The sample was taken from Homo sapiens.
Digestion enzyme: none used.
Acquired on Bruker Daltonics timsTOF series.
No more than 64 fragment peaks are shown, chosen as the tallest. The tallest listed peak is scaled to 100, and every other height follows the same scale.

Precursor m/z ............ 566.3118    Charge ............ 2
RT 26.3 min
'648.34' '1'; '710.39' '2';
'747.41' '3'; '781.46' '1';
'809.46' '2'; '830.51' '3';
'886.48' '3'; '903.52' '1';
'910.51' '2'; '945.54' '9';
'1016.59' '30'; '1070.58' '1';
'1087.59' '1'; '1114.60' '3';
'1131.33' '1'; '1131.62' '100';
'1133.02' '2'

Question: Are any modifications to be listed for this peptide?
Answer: No.

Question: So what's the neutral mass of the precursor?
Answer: Result 1130.609 Da; calc: (m/z − 1.00728) × 2.

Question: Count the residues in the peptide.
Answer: Length: 9 residues.

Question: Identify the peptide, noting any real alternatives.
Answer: DIRVSRVTW, probability 99%

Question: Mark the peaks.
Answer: 648.34 = y5; 710.39 = b6-NH3; 747.41 = y6; 809.46 = b7-NH3; 886.48 = y7-NH3; 903.52 = y7; 910.51 = b8-NH3; 1016.59 = y8; 1131.62 = prec

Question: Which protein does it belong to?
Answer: Coronin-1C (CORO1C, Q9ULV4), residues 26 to 34; it is shared, with other genes numbering 1.